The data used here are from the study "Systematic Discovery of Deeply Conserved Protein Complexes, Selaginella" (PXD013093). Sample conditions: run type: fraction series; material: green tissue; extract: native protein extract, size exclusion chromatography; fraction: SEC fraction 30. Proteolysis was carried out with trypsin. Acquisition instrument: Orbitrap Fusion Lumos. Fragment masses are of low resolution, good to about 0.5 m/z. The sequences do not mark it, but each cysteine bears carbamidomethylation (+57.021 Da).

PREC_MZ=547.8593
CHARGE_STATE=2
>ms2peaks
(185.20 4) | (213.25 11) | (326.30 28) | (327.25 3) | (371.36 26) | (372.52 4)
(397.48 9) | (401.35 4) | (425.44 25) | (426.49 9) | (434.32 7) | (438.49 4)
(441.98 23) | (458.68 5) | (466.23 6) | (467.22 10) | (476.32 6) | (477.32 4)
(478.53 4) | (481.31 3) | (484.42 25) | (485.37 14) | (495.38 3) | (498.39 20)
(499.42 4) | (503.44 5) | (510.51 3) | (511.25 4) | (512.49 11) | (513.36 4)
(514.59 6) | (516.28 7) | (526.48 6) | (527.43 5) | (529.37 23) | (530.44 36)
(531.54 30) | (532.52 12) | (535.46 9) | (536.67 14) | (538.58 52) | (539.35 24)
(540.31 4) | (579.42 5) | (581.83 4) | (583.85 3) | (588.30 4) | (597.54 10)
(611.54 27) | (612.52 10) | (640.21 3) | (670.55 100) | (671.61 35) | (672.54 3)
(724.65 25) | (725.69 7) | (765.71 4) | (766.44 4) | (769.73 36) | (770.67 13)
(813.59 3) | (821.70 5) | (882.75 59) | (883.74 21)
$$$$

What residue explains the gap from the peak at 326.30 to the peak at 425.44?
With a residue mass of 99.07, valine (V) matches the gap of 99.14.

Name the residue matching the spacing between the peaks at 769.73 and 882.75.
Delta = 113.02; match: leucine or isoleucine (L/I) (residue mass 113.08).

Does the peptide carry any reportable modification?
No modification to report.

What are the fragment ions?
y(3)+ = 371.36 | y(4)+ = 484.42 | y(5)+ = 670.55 | y(6)+ = 769.73 | y(7)+ = 882.75 | y(7)++ = 441.98 | y(8)++ = 498.39 | b(2)+ = 213.25 | b(3)+ = 326.30 | b(4)+ = 425.44 | b(5)+ = 611.54 | b(6)+ = 724.65 | b(7)+ = 821.70 | a(2)+ = 185.20 | a(4)+ = 397.48 | prec-H2O++ = 538.58 | y(3)+ M+1 = 372.52 | b(4)+ M+1 = 426.49 | b(5)+ M+1 = 612.52 | y(5)+ M+1 = 671.61 | b(6)+ M+1 = 725.69 | y(6)+ M+1 = 770.67 | y(7)+ M+1 = 883.74

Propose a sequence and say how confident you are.
VLLVWLPVR, probability 99%

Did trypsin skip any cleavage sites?
No missed sites.